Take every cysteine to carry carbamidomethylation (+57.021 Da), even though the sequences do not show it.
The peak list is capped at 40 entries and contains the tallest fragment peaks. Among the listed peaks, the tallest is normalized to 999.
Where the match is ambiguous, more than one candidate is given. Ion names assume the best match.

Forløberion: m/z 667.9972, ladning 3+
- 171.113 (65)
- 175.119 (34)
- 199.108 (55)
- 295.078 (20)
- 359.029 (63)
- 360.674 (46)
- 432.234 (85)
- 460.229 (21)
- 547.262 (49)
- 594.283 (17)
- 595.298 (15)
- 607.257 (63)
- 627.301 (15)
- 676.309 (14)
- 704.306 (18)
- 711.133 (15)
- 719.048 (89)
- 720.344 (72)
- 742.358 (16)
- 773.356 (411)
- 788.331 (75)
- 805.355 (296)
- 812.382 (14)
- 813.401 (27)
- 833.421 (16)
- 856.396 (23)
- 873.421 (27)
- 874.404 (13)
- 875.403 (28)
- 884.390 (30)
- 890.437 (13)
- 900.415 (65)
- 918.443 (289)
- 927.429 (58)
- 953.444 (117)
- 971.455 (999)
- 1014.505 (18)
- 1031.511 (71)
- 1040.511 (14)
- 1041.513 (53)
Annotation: 175.12: y1, 432.23: y3, 547.26: y4, 676.31: y5, 773.36: y6, 874.40: y7, 971.46: y8, 199.11: b2, 805.36: b8, 918.44: b9, 856.40: y7-H2O, 953.44: y8-H2O, 788.33: b8-NH3, 1014.51: b10-NH3, 812.38: b16-H2O^2+, 171.11: a2
Proposed peptide: TPHSNGPNLLPTPEDAWR
Reliability: 0.99
Modifications: none
Formula: C88H132N26O28
Mass error: -0.3 ppm
Cleavages seen: 10 of 17
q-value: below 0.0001
Source protein: Beige protein homolog 1 (SMACR_01350, A0A8S8ZYA7)
Taxon: Sordaria macrospora
Precursor neutral mass: 2000.970 Da

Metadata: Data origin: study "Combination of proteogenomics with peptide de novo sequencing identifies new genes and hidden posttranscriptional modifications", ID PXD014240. The biological material was derived from Sordaria macrospora. Sample details: strain: R19027 (wild type); genotype: wild type; genome: PRJNA391581; material: mycelium; time: 7 days; medium: BMM liquid medium; method: trypsin digestion, pH 8. Proteins were cut into peptides with trypsin.